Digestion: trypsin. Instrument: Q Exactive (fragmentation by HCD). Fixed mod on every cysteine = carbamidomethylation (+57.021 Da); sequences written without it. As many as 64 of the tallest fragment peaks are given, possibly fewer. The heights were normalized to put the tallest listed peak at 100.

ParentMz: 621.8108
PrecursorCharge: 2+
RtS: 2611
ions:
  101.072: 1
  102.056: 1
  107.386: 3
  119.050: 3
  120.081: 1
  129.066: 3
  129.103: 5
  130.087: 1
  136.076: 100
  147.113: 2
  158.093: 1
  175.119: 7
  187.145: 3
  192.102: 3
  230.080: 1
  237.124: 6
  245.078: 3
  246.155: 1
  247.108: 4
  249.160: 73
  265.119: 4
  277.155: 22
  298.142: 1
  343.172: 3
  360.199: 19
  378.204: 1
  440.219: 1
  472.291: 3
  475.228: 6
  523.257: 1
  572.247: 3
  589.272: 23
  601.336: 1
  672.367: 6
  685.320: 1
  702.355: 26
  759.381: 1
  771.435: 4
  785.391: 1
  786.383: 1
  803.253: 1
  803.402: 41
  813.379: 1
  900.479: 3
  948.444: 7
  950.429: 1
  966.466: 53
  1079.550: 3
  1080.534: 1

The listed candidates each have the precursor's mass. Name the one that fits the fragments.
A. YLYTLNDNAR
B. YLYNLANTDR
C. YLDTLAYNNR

A fits best. How many b and y ions match? 11 for A, 6 for B and 4 for C.

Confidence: 99%
Fragment matches: 175.119 -> y1+ | 246.155 -> y2+ | 360.199 -> y3+ | 475.228 -> y4+ | 589.272 -> y5+ | 702.355 -> y6+ | 803.402 -> y7+ | 966.466 -> y8+ | 1079.550 -> y9+ | 277.155 -> b2+ | 440.219 -> b3+ | 158.093 -> y1-NH3+ | 343.172 -> y3-NH3+ | 572.247 -> y5-NH3+ | 785.391 -> y7-H2O+ | 786.383 -> y7-NH3+ | 523.257 -> b4-H2O+ | 249.160 -> a2+ | 230.080 -> ND internal | 237.124 -> YT-CO internal | 247.108 -> YT-H2O internal | 265.119 -> YT internal | 378.204 -> LYT internal | 136.076 -> Imm-Y